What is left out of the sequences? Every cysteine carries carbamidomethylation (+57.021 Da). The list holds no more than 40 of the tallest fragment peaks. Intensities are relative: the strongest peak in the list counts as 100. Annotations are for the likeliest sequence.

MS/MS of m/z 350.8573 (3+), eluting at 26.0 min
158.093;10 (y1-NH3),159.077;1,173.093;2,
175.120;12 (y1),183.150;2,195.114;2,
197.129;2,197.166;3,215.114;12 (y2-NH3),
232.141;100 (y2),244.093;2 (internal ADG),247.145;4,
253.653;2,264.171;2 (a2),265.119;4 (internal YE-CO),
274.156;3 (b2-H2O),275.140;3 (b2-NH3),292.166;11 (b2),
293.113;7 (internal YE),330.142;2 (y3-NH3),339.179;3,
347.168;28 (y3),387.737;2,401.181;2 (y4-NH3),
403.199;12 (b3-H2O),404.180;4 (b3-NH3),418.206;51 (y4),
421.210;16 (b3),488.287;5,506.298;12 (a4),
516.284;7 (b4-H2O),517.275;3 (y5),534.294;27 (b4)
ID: KYEIVADGR
Match confidence: 99%
Mass error: -0.5 ppm
Cleavages seen: 7 of 8
Species: Mus musculus
Observed mass: 1049.550 Da
Order taken from the database: K1-Y2

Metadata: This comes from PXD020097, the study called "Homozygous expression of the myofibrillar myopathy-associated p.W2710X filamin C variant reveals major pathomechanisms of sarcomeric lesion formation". Sample source (organism): Mus musculus. Sample details: material: soleus muscle fiber sarcoplasm, laser-microdissected; extract: tryptic digest. The protein sample was treated with trypsin for digestion. What were the spectra measured on? Q Exactive.